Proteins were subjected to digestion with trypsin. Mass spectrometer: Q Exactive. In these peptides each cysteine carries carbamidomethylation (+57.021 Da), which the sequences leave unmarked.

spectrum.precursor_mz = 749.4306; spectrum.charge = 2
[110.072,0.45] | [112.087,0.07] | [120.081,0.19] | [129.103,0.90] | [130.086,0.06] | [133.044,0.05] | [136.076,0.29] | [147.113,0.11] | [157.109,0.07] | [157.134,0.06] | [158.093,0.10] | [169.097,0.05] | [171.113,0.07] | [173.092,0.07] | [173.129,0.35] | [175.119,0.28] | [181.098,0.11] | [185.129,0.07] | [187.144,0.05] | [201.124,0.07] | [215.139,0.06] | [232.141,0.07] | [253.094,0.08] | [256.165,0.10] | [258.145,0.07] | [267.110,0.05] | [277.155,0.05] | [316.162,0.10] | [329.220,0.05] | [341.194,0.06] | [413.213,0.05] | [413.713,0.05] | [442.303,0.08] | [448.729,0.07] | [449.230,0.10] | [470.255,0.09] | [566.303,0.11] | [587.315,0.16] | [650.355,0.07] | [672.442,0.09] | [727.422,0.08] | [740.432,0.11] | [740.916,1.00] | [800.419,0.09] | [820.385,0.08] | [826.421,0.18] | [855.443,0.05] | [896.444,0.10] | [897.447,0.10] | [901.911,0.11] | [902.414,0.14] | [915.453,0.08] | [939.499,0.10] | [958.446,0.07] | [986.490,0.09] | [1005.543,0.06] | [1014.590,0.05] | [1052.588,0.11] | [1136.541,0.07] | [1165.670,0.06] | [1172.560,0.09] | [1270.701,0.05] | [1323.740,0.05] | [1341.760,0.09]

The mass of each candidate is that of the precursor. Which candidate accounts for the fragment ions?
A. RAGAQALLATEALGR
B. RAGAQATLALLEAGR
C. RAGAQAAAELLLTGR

Selected: C, RAGAQAAAELLLTGR. Count of matched b and y ions: 6 for A, 6 for B and 12 for C.

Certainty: confident
Fragment assignments: [(112.087, "Imm-R-NH3"), (157.109, "y1-H2O"), (158.093, "y1-NH3"), (175.119, "y1"), (232.141, "y2"), (316.162, "y3-NH3"), (413.713, "b9²⁺"), (470.255, "b10²⁺"), (672.442, "y6"), (740.432, "precursor-H2O²⁺"), (740.916, "precursor-NH3²⁺"), (826.421, "b9"), (939.499, "b10"), (1014.590, "y10"), (1052.588, "b11"), (1165.670, "b12"), (1323.740, "b14"), (1341.760, "y14")]